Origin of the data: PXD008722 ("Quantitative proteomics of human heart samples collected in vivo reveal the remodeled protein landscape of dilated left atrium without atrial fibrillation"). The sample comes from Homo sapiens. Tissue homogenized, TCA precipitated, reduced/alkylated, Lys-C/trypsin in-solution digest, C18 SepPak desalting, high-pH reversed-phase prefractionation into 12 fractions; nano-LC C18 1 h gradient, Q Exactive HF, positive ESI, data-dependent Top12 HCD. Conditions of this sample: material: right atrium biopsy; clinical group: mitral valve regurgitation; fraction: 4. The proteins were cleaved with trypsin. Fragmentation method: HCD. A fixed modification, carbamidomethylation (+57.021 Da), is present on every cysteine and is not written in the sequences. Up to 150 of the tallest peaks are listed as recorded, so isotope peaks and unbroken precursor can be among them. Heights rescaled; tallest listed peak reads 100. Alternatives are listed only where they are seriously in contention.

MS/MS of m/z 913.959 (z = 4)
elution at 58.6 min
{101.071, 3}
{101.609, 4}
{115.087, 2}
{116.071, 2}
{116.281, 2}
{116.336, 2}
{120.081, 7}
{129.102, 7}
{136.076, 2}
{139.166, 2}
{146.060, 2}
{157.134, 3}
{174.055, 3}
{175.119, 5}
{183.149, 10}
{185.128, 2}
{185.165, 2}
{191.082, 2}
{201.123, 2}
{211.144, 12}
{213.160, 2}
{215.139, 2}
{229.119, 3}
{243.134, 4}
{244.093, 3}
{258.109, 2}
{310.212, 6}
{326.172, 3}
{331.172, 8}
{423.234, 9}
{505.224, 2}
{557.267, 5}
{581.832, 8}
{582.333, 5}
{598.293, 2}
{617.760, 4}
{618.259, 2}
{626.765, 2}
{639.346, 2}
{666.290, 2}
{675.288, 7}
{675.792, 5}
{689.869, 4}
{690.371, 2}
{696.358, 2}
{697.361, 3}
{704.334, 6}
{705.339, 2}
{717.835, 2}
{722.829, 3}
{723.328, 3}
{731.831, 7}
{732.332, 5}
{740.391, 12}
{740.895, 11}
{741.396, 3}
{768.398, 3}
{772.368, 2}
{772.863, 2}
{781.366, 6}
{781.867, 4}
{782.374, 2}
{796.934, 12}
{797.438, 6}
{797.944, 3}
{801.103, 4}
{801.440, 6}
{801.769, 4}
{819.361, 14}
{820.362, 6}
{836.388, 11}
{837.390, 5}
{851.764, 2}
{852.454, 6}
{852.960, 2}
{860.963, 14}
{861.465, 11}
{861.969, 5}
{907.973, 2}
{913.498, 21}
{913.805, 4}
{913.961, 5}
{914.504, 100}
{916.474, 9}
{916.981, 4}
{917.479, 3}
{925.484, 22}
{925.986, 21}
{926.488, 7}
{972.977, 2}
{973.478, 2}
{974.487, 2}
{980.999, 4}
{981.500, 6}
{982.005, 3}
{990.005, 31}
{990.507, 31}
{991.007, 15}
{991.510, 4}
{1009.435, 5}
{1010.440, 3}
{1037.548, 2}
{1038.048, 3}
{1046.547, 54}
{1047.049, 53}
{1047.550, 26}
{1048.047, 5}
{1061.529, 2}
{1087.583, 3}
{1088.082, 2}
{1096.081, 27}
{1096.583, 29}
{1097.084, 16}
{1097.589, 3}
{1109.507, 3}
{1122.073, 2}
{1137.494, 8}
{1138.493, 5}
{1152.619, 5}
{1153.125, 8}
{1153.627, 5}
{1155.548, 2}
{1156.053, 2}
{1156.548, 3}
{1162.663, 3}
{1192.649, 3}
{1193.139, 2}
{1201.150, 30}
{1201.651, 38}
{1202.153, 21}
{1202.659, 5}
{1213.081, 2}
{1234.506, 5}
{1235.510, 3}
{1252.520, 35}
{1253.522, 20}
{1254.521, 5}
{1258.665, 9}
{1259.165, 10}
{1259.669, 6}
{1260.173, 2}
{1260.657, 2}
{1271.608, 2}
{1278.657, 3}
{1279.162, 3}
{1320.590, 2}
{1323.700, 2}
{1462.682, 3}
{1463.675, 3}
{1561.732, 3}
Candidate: SSRPEFDW(kyn)QDPLVLEEQLTTDEILIRDTFR
Confidence: fairly high
Other possibilities: none close
Chemical formula: C161H250N42O55
Monoisotopic mass: 3651.8057 Da
Share of listed intensity explained: 78%
Bond coverage: 20 of 29
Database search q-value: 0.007
Protein's organism: Homo sapiens
Residues the ladder does not order: S1-R3, P4-E5, E22-D27, T28-F29
Peak assignments: y_1 at 175.119 | y_3 at 423.234 | y_9 at 1162.663 | y_9 2+ at 581.832 | y_10 2+ at 639.346 | y_11 2+ at 689.869 | y_12 2+ at 740.391 | y_13 2+ at 796.934 | y_14 2+ at 860.963 | y_15 2+ at 925.484 | y_16 2+ at 990.005 | y_17 2+ at 1046.547 | y_18 2+ at 1096.081 | y_19 2+ at 1152.619 | y_20 2+ at 1201.150 | y_20 3+ at 801.103 | y_21 2+ at 1258.665 | b_3 at 331.172 | b_5 at 557.267 | b_6 at 704.334 | b_7 at 819.361 | b_8 at 1009.435 | b_8 2+ at 505.224 | b_9 at 1137.494 | b_10 at 1252.520 | b_10 2+ at 626.765 | b_11 2+ at 675.288 | b_12 2+ at 731.831 | b_13 at 1561.732 | b_13 2+ at 781.366 | y_10-NH3 at 1260.657 | y_14-NH3 2+ at 852.454 | y_15-H2O 2+ at 916.474 | y_16-H2O 2+ at 980.999 | y_16-NH3 2+ at 981.500 | y_17-H2O 2+ at 1037.548 | b_10-H2O at 1234.506 | b_10-H2O 2+ at 617.760 | b_11-H2O 2+ at 666.290 | b_12-H2O 2+ at 722.829 | b_13-H2O 2+ at 772.368 | precursor 4+ at 913.961 | PL-CO internal at 183.149 | LV-CO internal at 185.165 | PL internal at 211.144 | LV internal at 213.160 | LT internal at 215.139 | LE internal at 243.134 | QD internal at 244.093 | EQ internal at 258.109 | PLV internal at 310.212 | DPL internal at 326.172 | immonium Q at 101.071 | immonium F at 120.081 | y_9 2+ M+1 at 582.333 | b_10-H2O 2+ M+1 at 618.259 | b_11 2+ M+1 at 675.792 | y_11 2+ M+1 at 690.371 | b_6 M+1 at 705.339 | b_12-H2O 2+ M+1 at 723.328 | b_12 2+ M+1 at 732.332 | y_12 2+ M+1 at 740.895 | y_12 2+ M+2 at 741.396 | b_13-H2O 2+ M+1 at 772.863 | b_13 2+ M+1 at 781.867 | b_13 2+ M+2 at 782.374 | y_13 2+ M+1 at 797.438 | y_13 2+ M+2 at 797.944 | y_20 3+ M+1 at 801.440 | y_20 3+ M+2 at 801.769 | b_7 M+1 at 820.362 | y_14-NH3 2+ M+1 at 852.960 | y_14 2+ M+1 at 861.465 | y_14 2+ M+2 at 861.969 | y_15-H2O 2+ M+1 at 916.981 | y_15-H2O 2+ M+2 at 917.479 | y_15 2+ M+1 at 925.986 | y_15 2+ M+2 at 926.488 | y_16-NH3 2+ M+1 at 982.005 | y_16 2+ M+1 at 990.507 | y_16 2+ M+2 at 991.007 | y_16 2+ M+3 at 991.510 | b_8 M+1 at 1010.440 | y_17-H2O 2+ M+1 at 1038.048 | y_17 2+ M+1 at 1047.049 | y_17 2+ M+2 at 1047.550 | y_17 2+ M+3 at 1048.047 | y_18 2+ M+1 at 1096.583 | y_18 2+ M+2 at 1097.084 | y_18 2+ M+3 at 1097.589 | b_9 M+1 at 1138.493 | y_19 2+ M+1 at 1153.125 | y_19 2+ M+2 at 1153.627 | y_20 2+ M+1 at 1201.651 | y_20 2+ M+2 at 1202.153 | y_20 2+ M+3 at 1202.659 | b_10-H2O M+1 at 1235.510 | b_10 M+1 at 1253.522 | b_10 M+2 at 1254.521 | y_21 2+ M+1 at 1259.165 | y_21 2+ M+2 at 1259.669 | y_21 2+ M+3 at 1260.173